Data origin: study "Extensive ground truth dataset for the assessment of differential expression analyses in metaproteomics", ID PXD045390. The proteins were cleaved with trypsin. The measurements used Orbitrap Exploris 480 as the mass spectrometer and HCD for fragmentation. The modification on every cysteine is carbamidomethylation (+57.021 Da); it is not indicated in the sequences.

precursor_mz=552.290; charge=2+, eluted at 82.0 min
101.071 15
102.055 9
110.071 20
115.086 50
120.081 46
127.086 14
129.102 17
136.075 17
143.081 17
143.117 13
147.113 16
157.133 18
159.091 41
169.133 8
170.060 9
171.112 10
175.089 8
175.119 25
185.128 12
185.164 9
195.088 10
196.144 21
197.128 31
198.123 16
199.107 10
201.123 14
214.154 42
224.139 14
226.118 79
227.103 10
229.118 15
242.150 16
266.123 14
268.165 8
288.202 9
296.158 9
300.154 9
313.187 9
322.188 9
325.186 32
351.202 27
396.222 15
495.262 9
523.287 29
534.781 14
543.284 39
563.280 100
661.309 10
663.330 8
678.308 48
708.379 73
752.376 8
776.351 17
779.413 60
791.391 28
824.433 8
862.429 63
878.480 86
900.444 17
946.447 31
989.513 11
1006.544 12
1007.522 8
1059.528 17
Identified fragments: [(101.07, "a(1)"), (120.08, "F immonium"), (129.10, "y(1)-H2O"), (147.11, "y(1)"), (214.15, "a(2)"), (224.14, "b(2)-H2O"), (242.15, "b(2)"), (296.16, "b(3)-NH3"), (300.15, "ALD internal"), (313.19, "b(3)"), (351.20, "y(3)"), (523.29, "b(5)-H2O"), (543.28, "precursor-H2O++"), (563.28, "y(5)"), (678.31, "y(6)"), (791.39, "y(7)"), (862.43, "y(8)")]
Putative peptide: QLALDPDGFK (near certain, 99%)
Chemical formula: C50H78N12O16
Monoisotopic mass: 1102.5659 Da
Matched intensity: 35%
Backbone bonds with an ion: 6 of 9
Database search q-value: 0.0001
Residues the ladder does not order: Q1-L2, P6-D7, G8-F9